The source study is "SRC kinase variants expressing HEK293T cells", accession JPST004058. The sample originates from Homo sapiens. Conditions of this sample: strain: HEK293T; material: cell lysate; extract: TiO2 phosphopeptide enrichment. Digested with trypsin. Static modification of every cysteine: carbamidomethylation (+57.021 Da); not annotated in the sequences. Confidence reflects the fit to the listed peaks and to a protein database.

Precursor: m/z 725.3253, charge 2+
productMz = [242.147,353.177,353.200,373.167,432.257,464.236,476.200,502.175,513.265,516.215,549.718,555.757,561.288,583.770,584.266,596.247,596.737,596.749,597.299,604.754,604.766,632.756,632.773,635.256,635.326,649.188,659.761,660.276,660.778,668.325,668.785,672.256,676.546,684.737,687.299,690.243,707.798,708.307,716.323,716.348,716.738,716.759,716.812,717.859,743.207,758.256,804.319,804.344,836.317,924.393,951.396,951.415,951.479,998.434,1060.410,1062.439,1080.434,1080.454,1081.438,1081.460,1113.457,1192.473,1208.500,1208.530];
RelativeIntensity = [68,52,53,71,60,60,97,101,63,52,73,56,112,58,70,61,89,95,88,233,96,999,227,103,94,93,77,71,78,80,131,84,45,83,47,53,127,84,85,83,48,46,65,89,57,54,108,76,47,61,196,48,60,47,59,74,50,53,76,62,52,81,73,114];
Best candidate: LQQEFY(+79.97)EEKR, probability 0.99
Modified residues: phosphorylation on Y6 | Formula: C61H93N16O23P | Calculated monoisotopic mass: 1448.6337 Da | Error: +1.6 ppm | Cleavages seen: 6 of 9 | Source protein: B-cell CLL/lymphoma 9 protein (BCL9, O00512) | Position in protein: 475-484 | Observed mass: 1448.636 Da | Residues whose order the peaks leave open: Y6-E7, E8-R10
Assigned peaks: 242.147: b2, 353.177: b3-NH3, 432.257: y3, 476.200: y6(2+), 596.247: y8-NH3(2+), 604.754: y8(2+), 649.188: internal EFY(+79.97)E, 660.276: y9-NH3(2+), 660.778: y9-NH3(2+) iso1, 668.785: y9(2+), 716.323: precursor-H2O(2+), 716.812: precursor-NH3(2+), 804.319: y5, 951.396: y6, 1062.439: y7-H2O, 1080.434: y7, 1208.500: y8